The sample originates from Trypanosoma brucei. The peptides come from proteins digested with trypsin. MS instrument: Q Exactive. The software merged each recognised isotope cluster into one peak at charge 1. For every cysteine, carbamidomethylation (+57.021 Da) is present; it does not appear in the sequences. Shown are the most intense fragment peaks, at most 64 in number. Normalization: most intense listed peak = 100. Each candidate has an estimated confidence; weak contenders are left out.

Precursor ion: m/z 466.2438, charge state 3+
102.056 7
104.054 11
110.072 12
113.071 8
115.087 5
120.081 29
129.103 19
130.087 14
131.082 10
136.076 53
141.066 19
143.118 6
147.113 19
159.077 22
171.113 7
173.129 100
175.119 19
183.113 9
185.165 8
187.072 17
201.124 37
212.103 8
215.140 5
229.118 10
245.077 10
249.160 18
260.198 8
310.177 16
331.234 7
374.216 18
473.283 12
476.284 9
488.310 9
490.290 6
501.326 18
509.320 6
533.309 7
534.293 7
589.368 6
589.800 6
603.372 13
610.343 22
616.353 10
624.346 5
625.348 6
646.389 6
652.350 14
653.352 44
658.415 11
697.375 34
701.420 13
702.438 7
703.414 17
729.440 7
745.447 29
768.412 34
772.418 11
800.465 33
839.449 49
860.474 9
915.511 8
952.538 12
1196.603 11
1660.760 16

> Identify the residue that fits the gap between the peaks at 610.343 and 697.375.
The step is 87.032; serine (S) has residue mass 87.032 and matches it.

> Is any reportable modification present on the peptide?
No, there is none to report.

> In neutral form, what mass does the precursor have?
1395.710 Da, calculated as (m/z − 1.00728) × 3.

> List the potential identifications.
SLEDIAASHVAAGR
Confidence: near certain

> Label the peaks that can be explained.
y1 (175.119), y4 (374.216), y5 (473.283), y6 (610.343), y7 (697.375), y8 (768.412), y9 (839.449), y10 (952.538), y12 (1196.603), b2 (201.124), y12-H2O²⁺ (589.800), b2-H2O (183.113), a2 (173.129), imm E (102.056), imm H (110.072)